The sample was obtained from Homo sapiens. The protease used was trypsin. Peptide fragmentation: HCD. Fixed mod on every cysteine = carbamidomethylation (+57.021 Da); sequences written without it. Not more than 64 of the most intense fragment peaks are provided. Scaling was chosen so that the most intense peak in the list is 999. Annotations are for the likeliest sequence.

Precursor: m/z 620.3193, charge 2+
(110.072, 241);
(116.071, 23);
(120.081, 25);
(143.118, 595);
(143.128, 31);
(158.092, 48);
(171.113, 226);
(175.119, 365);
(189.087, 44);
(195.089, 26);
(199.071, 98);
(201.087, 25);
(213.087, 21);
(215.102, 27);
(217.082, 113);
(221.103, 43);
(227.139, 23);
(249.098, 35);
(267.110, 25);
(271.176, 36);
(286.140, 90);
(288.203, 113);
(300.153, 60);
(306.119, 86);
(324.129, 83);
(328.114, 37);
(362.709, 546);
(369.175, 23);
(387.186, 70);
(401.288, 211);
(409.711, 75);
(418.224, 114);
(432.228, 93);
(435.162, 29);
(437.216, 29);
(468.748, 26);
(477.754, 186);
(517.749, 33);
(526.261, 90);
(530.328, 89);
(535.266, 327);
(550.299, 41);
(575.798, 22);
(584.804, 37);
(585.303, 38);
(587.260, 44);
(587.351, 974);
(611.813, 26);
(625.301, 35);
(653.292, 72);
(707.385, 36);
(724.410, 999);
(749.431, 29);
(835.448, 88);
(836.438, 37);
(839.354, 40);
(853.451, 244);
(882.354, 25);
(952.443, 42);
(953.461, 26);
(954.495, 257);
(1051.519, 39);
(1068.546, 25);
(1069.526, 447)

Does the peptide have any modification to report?
Yes, it bears deamidation on Q5.

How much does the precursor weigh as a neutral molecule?
That works out to 1238.624 Da: (m/z − 1.00728) × 2.

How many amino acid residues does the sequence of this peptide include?
Its length is 11 residues.

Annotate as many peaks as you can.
[(175.12, "y1"), (288.20, "y2"), (401.29, "y3"), (530.33, "y4"), (587.35, "y5"), (724.41, "y6"), (362.71, "y6 2+"), (853.45, "y7"), (954.50, "y8"), (477.75, "y8 2+"), (1069.53, "y9"), (535.27, "y9 2+"), (584.80, "y10 2+"), (171.11, "b2"), (286.14, "b3"), (387.19, "b4"), (653.29, "b6"), (839.35, "b8"), (952.44, "b9"), (158.09, "y1-NH3"), (271.18, "y2-NH3"), (707.39, "y6-NH3"), (835.45, "y7-H2O"), (418.22, "y7-H2O 2+"), (468.75, "y8-H2O 2+"), (1051.52, "y9-H2O"), (526.26, "y9-H2O 2+"), (575.80, "y10-H2O 2+"), (369.18, "b4-H2O"), (143.12, "a2"), (611.81, "precursor-NH3 2+"), (189.09, "internal-DT-CO"), (195.09, "internal-HG"), (199.07, "internal-DT-H2O"), (215.10, "internal-VD"), (217.08, "internal-DT"), (267.11, "internal-Q(+0.98)H"), (300.15, "internal-GEI"), (324.13, "internal-Q(+0.98)HG"), (437.22, "internal-HGEI"), (110.07, "immonium H"), (585.30, "y10 2+ iso1")]

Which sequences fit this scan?
AVDTQ(+0.98)HGEILR
Chance of being right: 0.99
Next best: none close

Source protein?
Scavenger receptor class A member 3 (SCARA3, Q6AZY7), residues 440 to 450.

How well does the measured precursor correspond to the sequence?
By calculation the m/z is 620.3200, which means an error of -1.2 ppm.